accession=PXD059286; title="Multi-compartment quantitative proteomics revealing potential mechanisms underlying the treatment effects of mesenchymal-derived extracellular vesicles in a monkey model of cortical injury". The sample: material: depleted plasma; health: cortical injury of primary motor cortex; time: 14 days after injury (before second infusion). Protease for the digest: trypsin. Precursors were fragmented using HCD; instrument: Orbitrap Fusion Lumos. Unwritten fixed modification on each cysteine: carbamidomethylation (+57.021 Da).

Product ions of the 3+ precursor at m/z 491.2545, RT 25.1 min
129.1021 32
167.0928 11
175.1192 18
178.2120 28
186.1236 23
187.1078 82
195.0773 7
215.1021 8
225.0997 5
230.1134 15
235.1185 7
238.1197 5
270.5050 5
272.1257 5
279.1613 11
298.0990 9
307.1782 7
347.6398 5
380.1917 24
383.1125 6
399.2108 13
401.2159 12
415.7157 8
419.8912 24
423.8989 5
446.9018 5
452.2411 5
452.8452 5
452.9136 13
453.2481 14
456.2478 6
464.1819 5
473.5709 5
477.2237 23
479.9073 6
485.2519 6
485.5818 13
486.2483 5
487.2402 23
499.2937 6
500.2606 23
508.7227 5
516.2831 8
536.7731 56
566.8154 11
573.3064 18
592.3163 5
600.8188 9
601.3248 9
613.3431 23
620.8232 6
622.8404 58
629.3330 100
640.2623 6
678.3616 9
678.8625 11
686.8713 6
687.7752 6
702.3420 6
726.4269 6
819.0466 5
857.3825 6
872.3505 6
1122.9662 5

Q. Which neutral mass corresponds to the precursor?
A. The neutral mass is 1470.742 Da, from (m/z − 1.00728) × 3.

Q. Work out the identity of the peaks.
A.
175.1192 → y1 +R
401.2159 → y3 +PE
279.1613 → y4²⁺ +R
380.1917 → y6²⁺ +SD
487.2402 → y8²⁺ +VD
536.7731 → y9²⁺ +V
600.8188 → y10²⁺ +K
629.3330 → y11²⁺ +G
419.8912 → y11³⁺
678.8625 → y12²⁺ +V
452.9136 → y12³⁺
215.1021 → b2 +DV
272.1257 → b3 +G
499.2937 → b5 +KV
857.3825 → y7-NH3
592.3163 → y10-NH3²⁺
620.8232 → y11-NH3²⁺
187.1078 → a2
485.2519 → precursor-H2O³⁺
485.5818 → precursor-NH3³⁺
186.1236 → internal GK
453.2481 → y12³⁺ iso1
601.3248 → y10²⁺ iso1

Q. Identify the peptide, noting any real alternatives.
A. DVGKVVDSDRPER (prob. 99%)